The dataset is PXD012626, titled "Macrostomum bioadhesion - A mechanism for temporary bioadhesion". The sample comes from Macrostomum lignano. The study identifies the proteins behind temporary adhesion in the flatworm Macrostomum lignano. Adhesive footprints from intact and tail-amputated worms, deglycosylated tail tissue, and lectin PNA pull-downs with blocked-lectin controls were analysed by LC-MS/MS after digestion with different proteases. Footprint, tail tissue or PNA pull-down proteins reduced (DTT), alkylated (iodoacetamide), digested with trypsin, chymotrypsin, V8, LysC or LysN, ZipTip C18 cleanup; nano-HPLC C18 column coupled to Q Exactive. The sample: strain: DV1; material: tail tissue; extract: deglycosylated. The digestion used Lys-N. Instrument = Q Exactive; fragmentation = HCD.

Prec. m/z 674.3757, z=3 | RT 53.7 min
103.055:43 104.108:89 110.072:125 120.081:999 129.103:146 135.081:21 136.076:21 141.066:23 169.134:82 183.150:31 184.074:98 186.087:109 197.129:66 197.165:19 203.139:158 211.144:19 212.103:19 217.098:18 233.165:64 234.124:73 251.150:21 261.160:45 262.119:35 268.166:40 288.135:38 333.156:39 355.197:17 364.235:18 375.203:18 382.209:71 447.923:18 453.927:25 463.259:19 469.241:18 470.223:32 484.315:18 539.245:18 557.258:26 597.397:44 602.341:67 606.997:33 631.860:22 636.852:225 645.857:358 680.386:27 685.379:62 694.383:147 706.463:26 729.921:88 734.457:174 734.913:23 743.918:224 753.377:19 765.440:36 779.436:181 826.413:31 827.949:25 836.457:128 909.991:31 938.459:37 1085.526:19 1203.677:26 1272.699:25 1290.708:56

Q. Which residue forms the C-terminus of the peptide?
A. A, that is, alanine.

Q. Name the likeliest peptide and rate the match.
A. KLELLHPLGSDSPVANFLA
Probability correct: 99%

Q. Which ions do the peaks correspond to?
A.
y2 203.14
b4 484.32
b5 597.40
b6 734.46
b11 1203.68
b11(2+) 602.34
b12 1290.71
b12(2+) 645.86
b13(2+) 694.38
b14(2+) 743.92
b15(2+) 779.44
b16(2+) 836.46
b17(2+) 909.99
b12-H2O 1272.70
b12-H2O(2+) 636.85
b13-H2O(2+) 685.38
b14-H2O(2+) 734.91
b16-NH3(2+) 827.95
a6 706.46
internal PV-CO 169.13
internal PL-CO 183.15
internal AN 186.09
internal PV 197.13
internal PL 211.14
internal FL-CO 233.17
internal NF-CO 234.12
internal LH 251.15
internal FL 261.16
internal NF 262.12
internal PLG 268.17
internal ANF 333.16
internal PLGS 355.20
internal LLH 364.24
internal NFL 375.20
internal PVAN 382.21
internal PLGSD 470.22
internal PLGSDS 557.26
imm. H 110.07
imm. F 120.08

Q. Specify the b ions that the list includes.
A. b4, b5, b6, b11, b12, b13, b14, b15, b16 and b17.

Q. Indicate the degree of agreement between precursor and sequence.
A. The mass error is +2.9 ppm, as the calculated m/z is 674.3737.

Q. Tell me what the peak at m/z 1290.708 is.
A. Ion b12 is the peak at m/z 1290.708: the first 12 residues (KLELLHPLGSDS), charge 1+.